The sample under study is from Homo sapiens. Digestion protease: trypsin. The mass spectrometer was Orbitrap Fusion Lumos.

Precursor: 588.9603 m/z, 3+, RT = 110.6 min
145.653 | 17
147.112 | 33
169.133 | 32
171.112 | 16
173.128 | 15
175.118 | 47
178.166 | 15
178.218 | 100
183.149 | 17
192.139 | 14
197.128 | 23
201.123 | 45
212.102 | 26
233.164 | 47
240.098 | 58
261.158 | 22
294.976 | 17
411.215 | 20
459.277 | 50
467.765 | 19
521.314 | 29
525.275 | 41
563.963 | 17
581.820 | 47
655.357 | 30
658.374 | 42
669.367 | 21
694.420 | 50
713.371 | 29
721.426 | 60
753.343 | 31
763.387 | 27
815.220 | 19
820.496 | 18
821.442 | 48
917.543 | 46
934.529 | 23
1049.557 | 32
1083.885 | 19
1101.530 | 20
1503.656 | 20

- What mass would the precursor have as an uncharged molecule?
  Using (m/z − 1.00728) × 3, the mass is 1763.859 Da.

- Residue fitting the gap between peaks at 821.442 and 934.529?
  Spacing 113.087 -> leucine or isoleucine (L/I), residue mass 113.084.

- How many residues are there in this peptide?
  It has 14 residues.

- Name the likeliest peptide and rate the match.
    (pyro)-QQTDFLDIYHAFRK | 99%

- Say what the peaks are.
  y1 at 147.112 | a2 at 212.102 | b2 at 240.098 | y4++ at 261.158 | y7++ at 467.765 | y4 at 521.314 | y8++ at 525.275 | y9++ at 581.820 | y10++ at 655.357 | y5 at 658.374 | y12++ at 763.387 | y6 at 821.442 | y7 at 934.529 | y8 at 1049.557

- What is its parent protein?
  LETM1 domain-containing protein 1 (LETMD1, Q6P1Q0), residues 175 to 188.

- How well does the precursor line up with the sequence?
  theoretical_mz=588.9616; error=-2.3 ppm.